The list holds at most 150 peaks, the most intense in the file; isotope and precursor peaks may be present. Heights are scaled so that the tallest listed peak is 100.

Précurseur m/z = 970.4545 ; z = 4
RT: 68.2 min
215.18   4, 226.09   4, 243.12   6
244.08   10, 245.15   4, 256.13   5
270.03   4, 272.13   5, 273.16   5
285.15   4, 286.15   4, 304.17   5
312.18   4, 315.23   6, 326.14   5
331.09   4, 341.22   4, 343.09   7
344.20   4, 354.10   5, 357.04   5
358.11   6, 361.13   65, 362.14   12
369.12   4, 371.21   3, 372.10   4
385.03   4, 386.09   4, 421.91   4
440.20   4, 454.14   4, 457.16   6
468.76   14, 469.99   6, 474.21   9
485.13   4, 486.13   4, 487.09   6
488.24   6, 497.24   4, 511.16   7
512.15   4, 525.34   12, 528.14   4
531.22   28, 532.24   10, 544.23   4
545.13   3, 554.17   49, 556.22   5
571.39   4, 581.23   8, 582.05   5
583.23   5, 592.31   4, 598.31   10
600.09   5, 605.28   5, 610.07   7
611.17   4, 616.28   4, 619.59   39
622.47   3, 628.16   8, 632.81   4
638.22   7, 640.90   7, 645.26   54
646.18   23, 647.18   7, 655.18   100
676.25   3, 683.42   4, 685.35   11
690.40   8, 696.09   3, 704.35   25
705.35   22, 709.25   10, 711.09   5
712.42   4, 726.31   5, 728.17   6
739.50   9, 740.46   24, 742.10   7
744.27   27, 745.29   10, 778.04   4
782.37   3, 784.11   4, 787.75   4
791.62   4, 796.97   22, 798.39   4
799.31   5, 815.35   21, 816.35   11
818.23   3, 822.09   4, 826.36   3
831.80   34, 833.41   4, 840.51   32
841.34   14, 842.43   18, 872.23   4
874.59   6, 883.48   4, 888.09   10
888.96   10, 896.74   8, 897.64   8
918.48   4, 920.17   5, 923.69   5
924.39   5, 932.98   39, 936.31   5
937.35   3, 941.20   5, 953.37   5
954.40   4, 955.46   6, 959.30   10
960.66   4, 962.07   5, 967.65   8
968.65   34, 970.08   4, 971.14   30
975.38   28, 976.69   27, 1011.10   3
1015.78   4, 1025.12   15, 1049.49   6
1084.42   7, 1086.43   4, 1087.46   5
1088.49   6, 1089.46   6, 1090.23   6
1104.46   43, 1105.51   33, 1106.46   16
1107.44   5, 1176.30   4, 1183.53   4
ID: LSAHC[Carbamidomethyl]HDDLGMAVANSLAAIENGADQIEC[Carbamidomethyl]AVNGIGER - very high, 99%
Modifications: carbamidomethylation on C5 and carbamidomethylation on C29; Share of listed intensity explained: 46%; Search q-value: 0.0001; Taxon: Bacillus subtilis; Order not fixed by the main ion series: L1-A3, H4-D8, A14-N15, L17-I27, E36-R37
Identified fragments:
y2: 304.17
y3: 361.13
y4: 474.21
y5: 531.22
y6: 645.26
y7: 744.27
y8: 815.35
y9: 975.38
y10: 1104.46
b3: 272.13
b8: 936.31
b8^2+: 468.76
b9^2+: 525.34
b10^2+: 554.17
b11^2+: 619.59
b12^2+: 655.18
b13^2+: 704.35
b15^2+: 796.97
b16^2+: 840.51
a3: 244.08
b26^3+ or b17-H2O^2+: 888.09
y3 iso1: 362.14
y5 iso1: 532.24
y6 iso1: 646.18
y7 iso1: 745.29
y8 iso1: 816.35
b8 iso1: 937.35
y10 iso1: 1105.51

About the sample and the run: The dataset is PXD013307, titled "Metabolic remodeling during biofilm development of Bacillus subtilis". Species of origin: Bacillus subtilis subsp. subtilis NCIB 3610 = ATCC 6051 = DSM 10. Sample details: strain: NCIB 3610; material: pellicle biofilm cells; time: 28 h. Digestion enzyme: trypsin. Fragmented by HCD. Fragments were measured at unit resolution, so match them within 0.5 m/z.